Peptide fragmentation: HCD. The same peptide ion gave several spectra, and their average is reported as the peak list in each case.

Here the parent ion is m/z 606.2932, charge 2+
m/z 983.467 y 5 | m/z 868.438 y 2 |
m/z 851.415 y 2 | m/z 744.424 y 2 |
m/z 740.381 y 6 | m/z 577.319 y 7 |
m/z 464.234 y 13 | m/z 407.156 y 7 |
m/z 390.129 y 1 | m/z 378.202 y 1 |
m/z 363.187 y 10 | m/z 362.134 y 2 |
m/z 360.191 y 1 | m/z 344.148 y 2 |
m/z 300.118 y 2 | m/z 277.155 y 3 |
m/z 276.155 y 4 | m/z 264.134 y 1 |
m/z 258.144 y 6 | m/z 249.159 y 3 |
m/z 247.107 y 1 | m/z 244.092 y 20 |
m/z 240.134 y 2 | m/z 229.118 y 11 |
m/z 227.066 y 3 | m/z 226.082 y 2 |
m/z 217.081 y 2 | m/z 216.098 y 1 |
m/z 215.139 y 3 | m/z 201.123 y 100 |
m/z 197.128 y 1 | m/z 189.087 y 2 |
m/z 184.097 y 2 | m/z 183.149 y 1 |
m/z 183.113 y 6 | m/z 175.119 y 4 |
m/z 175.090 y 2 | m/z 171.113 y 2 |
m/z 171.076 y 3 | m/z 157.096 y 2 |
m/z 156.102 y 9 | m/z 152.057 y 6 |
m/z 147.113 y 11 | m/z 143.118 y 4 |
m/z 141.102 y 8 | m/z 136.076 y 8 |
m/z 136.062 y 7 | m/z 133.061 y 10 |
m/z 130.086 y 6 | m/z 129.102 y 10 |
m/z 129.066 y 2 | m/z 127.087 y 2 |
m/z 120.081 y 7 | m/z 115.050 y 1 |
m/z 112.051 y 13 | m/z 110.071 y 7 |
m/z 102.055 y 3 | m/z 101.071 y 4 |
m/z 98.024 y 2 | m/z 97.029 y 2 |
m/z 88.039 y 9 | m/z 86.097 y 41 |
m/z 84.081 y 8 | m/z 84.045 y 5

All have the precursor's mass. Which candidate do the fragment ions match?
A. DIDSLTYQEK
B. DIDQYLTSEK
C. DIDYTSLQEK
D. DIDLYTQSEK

Best fit: B
The counts of b and y ions that match are 6 for A, 10 for B, 6 for C and 7 for D.

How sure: 0.99
Assignments: y1 147.113; y2 276.155; y3 363.187; y4 464.234; y5 577.319; y6 740.381; y7 868.438; y8 983.467; b2 229.118; b3 344.148; y1-H2O 129.102; y1-NH3 130.086; y2-H2O 258.144; y7-NH3 851.415; a1 88.039; a2 201.123; internal TS-H2O 171.076; internal TS 189.087; internal LT-H2O 197.128; internal LT 215.139; internal DQ-CO 216.098; internal SE 217.081; internal DQ 244.092; internal YL-CO 249.159; internal YL 277.155; internal YLT-H2O 360.191; internal YLT 378.202; internal DQY 407.156; Imm-E-H2O 84.045; Imm-K-NH3 84.081; Imm-L/I 86.097; Imm-Q 101.071; Imm-E 102.055; Imm-Y 136.076